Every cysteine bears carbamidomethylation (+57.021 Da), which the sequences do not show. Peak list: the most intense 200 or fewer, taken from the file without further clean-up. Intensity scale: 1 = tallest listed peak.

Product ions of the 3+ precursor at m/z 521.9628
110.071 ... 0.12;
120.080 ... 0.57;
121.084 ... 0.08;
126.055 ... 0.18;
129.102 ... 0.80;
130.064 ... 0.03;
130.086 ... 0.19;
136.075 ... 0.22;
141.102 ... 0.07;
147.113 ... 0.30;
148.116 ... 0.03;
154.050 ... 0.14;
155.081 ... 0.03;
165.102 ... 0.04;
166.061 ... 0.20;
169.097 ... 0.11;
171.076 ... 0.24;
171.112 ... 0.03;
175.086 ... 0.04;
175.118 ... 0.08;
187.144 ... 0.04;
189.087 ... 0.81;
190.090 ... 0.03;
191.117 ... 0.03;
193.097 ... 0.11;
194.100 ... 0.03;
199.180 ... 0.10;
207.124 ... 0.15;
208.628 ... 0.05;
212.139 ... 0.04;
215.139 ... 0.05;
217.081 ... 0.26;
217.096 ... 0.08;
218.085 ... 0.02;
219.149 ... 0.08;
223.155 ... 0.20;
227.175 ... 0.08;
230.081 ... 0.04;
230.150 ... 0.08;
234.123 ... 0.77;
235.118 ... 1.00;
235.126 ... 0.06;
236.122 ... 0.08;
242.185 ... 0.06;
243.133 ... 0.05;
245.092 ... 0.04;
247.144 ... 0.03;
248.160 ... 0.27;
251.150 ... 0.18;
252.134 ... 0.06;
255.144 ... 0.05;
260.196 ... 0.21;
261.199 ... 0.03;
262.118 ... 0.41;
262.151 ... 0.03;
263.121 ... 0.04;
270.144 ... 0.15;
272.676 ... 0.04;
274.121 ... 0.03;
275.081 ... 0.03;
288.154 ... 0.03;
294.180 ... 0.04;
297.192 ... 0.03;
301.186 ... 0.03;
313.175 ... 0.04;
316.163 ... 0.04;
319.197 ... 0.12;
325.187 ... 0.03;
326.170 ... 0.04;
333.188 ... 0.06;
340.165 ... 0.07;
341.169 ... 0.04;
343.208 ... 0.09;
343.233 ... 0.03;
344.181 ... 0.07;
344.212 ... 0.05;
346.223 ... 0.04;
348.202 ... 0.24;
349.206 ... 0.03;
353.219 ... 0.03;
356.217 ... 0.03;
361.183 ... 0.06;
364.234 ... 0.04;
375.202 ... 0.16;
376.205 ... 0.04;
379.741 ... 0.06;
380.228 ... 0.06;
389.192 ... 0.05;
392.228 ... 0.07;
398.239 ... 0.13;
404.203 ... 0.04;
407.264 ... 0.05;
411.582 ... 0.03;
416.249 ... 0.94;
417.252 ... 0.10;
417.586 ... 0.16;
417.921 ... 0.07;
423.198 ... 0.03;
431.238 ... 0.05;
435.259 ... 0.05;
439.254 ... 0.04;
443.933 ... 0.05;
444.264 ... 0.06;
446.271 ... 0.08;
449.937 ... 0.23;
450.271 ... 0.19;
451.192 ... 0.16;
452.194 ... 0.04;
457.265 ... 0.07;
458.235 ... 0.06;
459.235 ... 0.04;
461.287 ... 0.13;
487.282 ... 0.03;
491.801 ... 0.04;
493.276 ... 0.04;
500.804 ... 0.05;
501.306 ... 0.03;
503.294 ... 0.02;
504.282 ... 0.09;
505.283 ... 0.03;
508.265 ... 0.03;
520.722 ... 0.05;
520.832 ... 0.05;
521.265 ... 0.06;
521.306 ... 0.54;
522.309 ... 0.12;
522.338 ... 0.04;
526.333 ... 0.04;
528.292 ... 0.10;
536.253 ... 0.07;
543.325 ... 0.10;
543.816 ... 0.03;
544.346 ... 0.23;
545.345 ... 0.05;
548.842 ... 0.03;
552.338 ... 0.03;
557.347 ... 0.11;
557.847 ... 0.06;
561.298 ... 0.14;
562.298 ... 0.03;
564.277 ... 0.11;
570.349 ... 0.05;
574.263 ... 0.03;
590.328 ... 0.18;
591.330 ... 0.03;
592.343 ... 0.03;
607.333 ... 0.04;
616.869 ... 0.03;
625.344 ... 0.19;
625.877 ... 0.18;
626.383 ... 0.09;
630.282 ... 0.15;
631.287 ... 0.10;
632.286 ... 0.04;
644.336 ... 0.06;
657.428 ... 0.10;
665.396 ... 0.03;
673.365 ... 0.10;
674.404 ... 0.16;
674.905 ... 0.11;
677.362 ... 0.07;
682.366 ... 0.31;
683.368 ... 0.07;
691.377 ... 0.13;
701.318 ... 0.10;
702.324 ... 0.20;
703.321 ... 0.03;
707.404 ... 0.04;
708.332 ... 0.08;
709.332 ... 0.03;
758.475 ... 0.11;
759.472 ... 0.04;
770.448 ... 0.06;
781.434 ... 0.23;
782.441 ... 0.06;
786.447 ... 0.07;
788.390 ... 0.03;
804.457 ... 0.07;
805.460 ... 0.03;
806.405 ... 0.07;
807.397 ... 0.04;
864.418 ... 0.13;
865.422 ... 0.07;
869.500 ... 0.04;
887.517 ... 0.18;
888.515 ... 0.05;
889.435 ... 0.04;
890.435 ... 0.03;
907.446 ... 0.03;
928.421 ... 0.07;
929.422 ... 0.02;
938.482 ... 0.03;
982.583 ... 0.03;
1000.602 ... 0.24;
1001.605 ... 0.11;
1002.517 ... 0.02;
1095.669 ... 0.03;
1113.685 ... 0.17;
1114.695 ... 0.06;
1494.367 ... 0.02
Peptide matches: {"SEPHILETLKPATK": "almost certain, 99%"}
PTMs: none
Theoretical neutral mass: 1562.8668 Da
Error: -0.2 ppm
Bonds covered: 12 of 13
From protein: Protein SON (SON, P18583)
Location: 197-210
Taxon: Homo sapiens
Residues whose order the peaks leave open: S1-E2
Ion assignments: y1 (147.113); y2 (248.160); y3 (319.197); y4 (416.249); y4++ (208.628); y5 (544.346); y5++ (272.676); y6 (657.428); y7 (758.475); y7++ (379.741); y8 (887.517); y8++ (444.264); y9 (1000.602); y9++ (500.804); y10 (1113.685); y10++ (557.347); y11++ (625.877); y11+++ (417.586); y12++ (674.404); y12+++ (449.937); b2 (217.081); b4 (451.192); b5 (564.277); b6 (677.362); b7 (806.405); b8 (907.446); y1-H2O (129.102); y1-NH3 (130.086); y2-H2O (230.150); y3-H2O (301.186); y4-H2O (398.239); y5-H2O (526.333); y8-H2O (869.500); y8-H2O++ (435.259); y9-H2O (982.583); y9-H2O++ (491.801); y10-H2O (1095.669); y11-H2O++ (616.869); y12-H2O++ (665.396); b4-H2O++ (217.096); b7-H2O (788.390); b8-H2O (889.435); b9-H2O (1002.517); a2 (189.087); a4 (423.198); parent++ (782.441); internal-PAT-H2O (252.134); internal-PAT (270.144); internal-KPA (297.192); internal-LET-H2O (326.170); internal-TLK (343.233); internal-LET (344.181); internal-PHI (348.202); internal-ILE (356.217); internal-HIL (364.234); internal-ILET (457.265); internal-PHIL (461.287); internal-HILE (493.276); internal-PHILE (590.328); internal-PHILET (691.377); immonium H (110.071); y1 iso1 (148.116); a2 iso1 (190.090); b2 iso1 (218.085); internal-PHI iso1 (349.206); y4 iso1 (417.252); y11+++ iso1 (417.921); y12+++ iso1 (450.271); b4 iso1 (452.194); y9++ iso1 (501.306); y5 iso1 (545.345); y10++ iso1 (557.847); internal-PHILE iso1 (591.330); y11++ iso1 (626.383); y12++ iso1 (674.905); y7 iso1 (759.472); y8 iso1 (888.515); b8-H2O iso1 (890.435); y9 iso1 (1001.605); y10 iso1 (1114.695)
Likely co-fragmented peptide: NFVGPPHFK, charge 2, m/z 521.78; its peaks: b2 (262.118); y2 (294.180); y3 (431.238); y4 (528.292); y5 (625.344); y6 (682.366); y7 (781.434)

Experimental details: The biological material was derived from Homo sapiens. Conditions of this sample: clinical group: histologically normal; time: adult; material: B cells; extract: basic reversed-phase peptide fractionation; method: basic reversed-phase fractionation, LTQ Orbitrap Elite; fraction: 13. Note that fragmentation was by HCD.